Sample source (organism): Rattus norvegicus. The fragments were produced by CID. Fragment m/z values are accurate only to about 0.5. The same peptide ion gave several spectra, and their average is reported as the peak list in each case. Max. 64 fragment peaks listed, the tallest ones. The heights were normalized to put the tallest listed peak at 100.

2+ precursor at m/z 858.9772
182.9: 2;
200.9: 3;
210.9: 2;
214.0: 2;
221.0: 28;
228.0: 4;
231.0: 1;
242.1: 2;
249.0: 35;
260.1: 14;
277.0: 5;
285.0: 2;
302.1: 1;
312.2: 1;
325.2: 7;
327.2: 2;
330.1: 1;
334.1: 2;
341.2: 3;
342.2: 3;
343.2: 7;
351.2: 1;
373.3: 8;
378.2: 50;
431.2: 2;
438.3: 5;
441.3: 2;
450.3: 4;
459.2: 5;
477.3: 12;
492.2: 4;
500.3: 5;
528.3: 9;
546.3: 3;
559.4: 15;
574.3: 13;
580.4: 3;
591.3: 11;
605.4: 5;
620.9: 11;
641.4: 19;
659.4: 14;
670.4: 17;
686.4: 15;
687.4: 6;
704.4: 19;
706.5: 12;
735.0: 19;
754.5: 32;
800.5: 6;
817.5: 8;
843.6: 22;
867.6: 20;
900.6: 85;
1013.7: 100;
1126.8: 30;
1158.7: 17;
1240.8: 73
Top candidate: TFEVNILGHFWIIK
Certainty: very strong
Explained intensity: 74%; Protein: 17-beta-hydroxysteroid dehydrogenase 13 (Hsd17b13, Q5M875); Protein positions: 140-153; Taxon: Rattus norvegicus; Residues the ladder does not order: T1-F2, I13-K14
Marked peaks:
249.0,b2
260.1,y2
373.3,y3
378.2,b3
459.2,b4-18
477.3,b4
559.4,y4
574.3,b5-17
591.3,b5
620.9,y10^2
670.4,y11^2
686.4,b6-18
704.4,b6
706.5,y5
735.0,y12^2
800.5,b7-17
817.5,b7
843.6,y6
900.6,y7
1013.7,y8
1126.8,y9
1158.7,b10
1240.8,y10